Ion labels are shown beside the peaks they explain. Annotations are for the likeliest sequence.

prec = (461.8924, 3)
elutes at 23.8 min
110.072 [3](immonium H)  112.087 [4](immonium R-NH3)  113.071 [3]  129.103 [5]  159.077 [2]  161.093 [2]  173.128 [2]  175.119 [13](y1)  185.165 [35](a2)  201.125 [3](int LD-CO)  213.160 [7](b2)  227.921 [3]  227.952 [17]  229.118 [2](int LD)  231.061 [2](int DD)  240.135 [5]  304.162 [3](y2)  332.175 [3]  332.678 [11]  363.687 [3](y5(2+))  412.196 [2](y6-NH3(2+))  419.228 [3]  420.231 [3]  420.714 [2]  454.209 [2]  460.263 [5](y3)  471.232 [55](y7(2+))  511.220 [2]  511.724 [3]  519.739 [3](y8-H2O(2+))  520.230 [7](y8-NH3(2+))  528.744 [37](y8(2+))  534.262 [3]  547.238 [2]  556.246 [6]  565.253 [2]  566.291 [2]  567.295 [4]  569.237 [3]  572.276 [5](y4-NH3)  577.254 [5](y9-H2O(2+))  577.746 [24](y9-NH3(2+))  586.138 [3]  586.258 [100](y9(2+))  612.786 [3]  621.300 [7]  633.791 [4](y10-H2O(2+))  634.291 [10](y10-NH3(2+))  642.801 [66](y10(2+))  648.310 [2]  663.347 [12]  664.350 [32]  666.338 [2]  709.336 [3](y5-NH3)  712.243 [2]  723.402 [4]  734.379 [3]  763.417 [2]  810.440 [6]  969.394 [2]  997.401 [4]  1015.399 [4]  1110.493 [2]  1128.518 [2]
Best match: VLDDTNHERER
Match probability: 0.99
Modifications: none | Elemental formula: C55H90N20O22 | Monoisotopic mass: 1382.6539 Da | Mass error: +1.1 ppm | Backbone bonds with an ion: 8 of 10 | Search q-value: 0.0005 | Peptide ends: one end was not made by the enzyme | Residues the ladder does not order: T5-N6, H7-E8

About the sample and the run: Species in the dataset: Mus musculus and Heterocephalus glaber. Experimental condition: extract: in-gel tryptic digest. Protease: trypsin. Fragmentation: HCD; instrument: Orbitrap Exploris 480.